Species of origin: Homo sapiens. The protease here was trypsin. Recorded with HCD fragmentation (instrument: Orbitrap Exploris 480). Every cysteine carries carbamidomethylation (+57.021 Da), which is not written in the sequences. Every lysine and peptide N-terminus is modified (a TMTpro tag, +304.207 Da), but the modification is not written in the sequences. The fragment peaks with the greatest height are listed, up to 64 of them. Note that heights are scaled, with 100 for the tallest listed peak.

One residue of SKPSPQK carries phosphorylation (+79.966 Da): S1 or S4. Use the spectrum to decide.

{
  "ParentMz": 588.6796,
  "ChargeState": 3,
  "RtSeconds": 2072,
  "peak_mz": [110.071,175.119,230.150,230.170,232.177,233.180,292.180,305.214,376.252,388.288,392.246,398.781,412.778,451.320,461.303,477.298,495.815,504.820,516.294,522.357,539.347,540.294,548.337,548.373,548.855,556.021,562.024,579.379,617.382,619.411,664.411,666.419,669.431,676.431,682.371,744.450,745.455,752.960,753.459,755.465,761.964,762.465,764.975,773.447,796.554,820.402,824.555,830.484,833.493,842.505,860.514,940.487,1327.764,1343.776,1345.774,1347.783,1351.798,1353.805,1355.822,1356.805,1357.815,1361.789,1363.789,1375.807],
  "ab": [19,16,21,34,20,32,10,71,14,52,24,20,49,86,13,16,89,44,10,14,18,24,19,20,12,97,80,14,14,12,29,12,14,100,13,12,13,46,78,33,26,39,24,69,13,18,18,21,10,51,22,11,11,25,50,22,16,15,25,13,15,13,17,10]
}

The modification resides on S4; written in full, SKPS[Phospho]PQK. On the basis of b1 at 392.246, b2^2 at 412.778 and b2 at 824.555, the site that fits is S4, not S1.

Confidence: 99%
Marked peaks: 676.431 y3 | 556.021 precursor-H3PO4^3 | 495.815 b4-H3PO4^2 | 451.320 y1 | 305.214 tag ion | 842.505 y5-H3PO4 | 412.778 b2^2 | 392.246 b1 | 824.555 b2 | 579.379 y2 | 461.303 b3^2 | 796.554 a2 | 745.455 y4-H3PO4 | 940.487 y5